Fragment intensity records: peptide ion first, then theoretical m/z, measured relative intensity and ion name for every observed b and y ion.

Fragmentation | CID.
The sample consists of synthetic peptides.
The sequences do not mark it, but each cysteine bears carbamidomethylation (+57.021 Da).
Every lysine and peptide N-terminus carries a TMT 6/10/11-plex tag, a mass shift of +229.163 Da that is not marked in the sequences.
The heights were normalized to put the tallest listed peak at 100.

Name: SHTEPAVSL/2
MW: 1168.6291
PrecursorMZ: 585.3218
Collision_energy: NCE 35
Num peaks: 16
219.134 4 y2
318.202 2 y3
342.679 3 b4++
391.206 5 b5++
426.724 48 b6++
427.224 29 y8++
454.261 3 b2
476.258 100 b7++
486.292 39 y5
519.775 31 b8++
555.309 3 b3
615.335 1 y6
684.351 67 b4
852.441 9 b6
853.441 4 y8
951.510 9 b7

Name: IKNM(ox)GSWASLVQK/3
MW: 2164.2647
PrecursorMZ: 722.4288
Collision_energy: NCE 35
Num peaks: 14
376.276 40 y1
504.334 100 y2
553.326 20 b6++
603.403 90 y3
646.365 50 b7++
681.884 80 b8++
725.400 10 b9++
781.942 80 b10++
803.519 70 y5
831.476 90 b11++
874.556 30 y6
895.505 30 b12++
912.016 10 y12++
1060.635 10 y7

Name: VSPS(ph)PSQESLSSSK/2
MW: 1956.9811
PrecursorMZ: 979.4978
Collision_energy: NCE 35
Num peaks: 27
329.239 16 b1
376.276 6 y1
416.271 50 b2
463.308 5 y2
513.323 4 b3
550.340 9 y3
637.372 13 y4
639.841 4 y10++
680.322 7 b4
723.340 4 y11++
750.456 8 y5
771.866 2 y12++
815.382 6 y13++
837.488 22 y6
864.407 2 b6
966.531 8 y7
992.465 2 b7
1094.589 9 y8
1121.508 9 b8
1181.621 3 y9
1278.674 100 y10
1321.624 2 b10
1408.656 2 b11
1445.672 28 y11
1495.688 1 b12
1542.725 26 y12
1629.757 4 y13

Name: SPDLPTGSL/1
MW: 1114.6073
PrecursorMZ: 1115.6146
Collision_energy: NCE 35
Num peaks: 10
317.202 2 b1
474.256 14 y5
529.282 100 b3
587.340 6 y6
642.366 56 b4
739.419 3 b5
799.420 33 y8
840.466 11 b6
897.488 10 b7
984.520 20 b8

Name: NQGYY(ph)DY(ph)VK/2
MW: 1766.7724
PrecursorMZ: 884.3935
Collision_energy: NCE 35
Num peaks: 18
344.213 31 b1
376.276 70 y1
472.272 43 b2
475.344 14 y2
529.293 17 b3
620.250 8 y6++
648.761 1 y7++
692.357 27 b4
718.374 100 y3
833.401 21 y4
935.386 14 b5
1050.413 92 b6
1076.430 23 y5
1239.494 12 y6
1293.443 11 b7
1296.515 52 y7
1392.511 37 b8
1424.574 1 y8

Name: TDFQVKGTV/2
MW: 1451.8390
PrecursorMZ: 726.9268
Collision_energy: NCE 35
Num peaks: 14
331.218 11 b1
446.245 100 b2
589.353 49 b6++
593.313 14 b3
617.863 24 b7++
633.413 34 y4
668.387 74 b8++
721.372 13 b4
732.482 13 y5
820.440 23 b5
860.540 13 y6
1007.609 98 y7
1122.636 17 y8
1177.698 1 b6

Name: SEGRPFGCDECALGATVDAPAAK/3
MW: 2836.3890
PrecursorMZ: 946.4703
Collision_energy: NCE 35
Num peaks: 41
308.205 1 y4++
376.276 9 y1
446.245 8 b2
447.313 11 y2
518.350 6 y3
560.774 2 b8++
615.403 79 y4
618.287 52 b9++
659.367 5 b4
682.809 10 b10++
686.440 78 y5
762.824 7 b11++
798.343 23 b12++
801.467 45 y6
854.885 27 b13++
883.395 37 b14++
900.535 19 y7
903.489 4 b6
918.914 32 b15++
960.510 18 b7
969.438 19 b16++
1001.583 19 y8
1018.972 19 b17++
1072.620 6 y9
1076.485 100 b18++
1090.022 3 y19++
1112.004 58 b19++
1129.641 17 y10
1160.530 3 b20++
1196.583 15 y21++
1231.568 9 b22++
1235.568 7 b9
1242.725 5 y11
1261.104 1 y22++
1313.763 2 y12
1364.610 2 b10
1473.793 3 y13
1595.678 4 b12
1602.836 9 y14
1708.762 4 b13
1836.821 2 b15